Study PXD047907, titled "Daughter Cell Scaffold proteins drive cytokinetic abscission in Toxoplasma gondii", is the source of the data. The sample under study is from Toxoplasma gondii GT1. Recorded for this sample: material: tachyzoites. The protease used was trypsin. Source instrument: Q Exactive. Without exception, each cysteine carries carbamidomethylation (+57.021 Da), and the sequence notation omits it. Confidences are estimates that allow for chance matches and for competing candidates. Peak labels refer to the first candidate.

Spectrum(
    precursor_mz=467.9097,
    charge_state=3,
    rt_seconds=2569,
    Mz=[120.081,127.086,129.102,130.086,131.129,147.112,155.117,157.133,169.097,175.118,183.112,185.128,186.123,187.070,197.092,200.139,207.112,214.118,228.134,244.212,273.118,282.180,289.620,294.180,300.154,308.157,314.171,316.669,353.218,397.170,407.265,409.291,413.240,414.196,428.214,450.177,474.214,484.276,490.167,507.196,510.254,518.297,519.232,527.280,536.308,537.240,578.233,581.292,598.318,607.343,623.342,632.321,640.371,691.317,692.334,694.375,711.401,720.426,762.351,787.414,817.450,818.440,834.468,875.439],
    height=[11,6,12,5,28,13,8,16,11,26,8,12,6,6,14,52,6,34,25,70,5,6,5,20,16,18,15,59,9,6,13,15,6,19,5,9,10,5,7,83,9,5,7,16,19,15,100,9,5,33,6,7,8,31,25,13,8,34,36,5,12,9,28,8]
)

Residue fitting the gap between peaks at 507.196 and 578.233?
The gap amounts to 71.037; the matching residue is alanine (A) at residue mass 71.037.

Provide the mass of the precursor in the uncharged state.
The expression (m/z − 1.00728) × 3 evaluates to 1400.707 Da.

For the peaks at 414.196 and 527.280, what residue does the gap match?
Difference 113.084, in line with leucine or isoleucine (L/I) (residue mass 113.084).

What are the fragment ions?
y1 +R = 175.118, y3 +CD = 450.177, y4 +G = 507.196, y5 +A = 578.233, y5^2 = 289.620, y6 +L = 691.317, y7 +A = 762.351, y8 +I = 875.439, b2 +NI = 228.134, b4 +GE = 414.196, b5 +I = 527.280, b7 +IA = 711.401, y2-17 = 273.118, y4-17 = 490.167, b4-17 = 397.170, b5-17 = 510.254, b6-17 = 623.342, b7-17 = 694.375, a2 = 200.139, int IA-28 = 157.133, int IA = 185.128, int GE = 187.070, int IGE = 300.154, int IGEI = 413.240

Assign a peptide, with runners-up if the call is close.
NIGEIIALAGCDR (secure)

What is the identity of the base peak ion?
m/z 578.233 is due to y5, that is, the last 5 residues (AGCDR), charge 1+.

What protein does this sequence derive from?
transaldolase (TGGT1_229360, S7V2K7), residues 452 to 464.

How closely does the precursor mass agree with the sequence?
Calculation gives m/z 467.9100, hence an error of -0.7 ppm.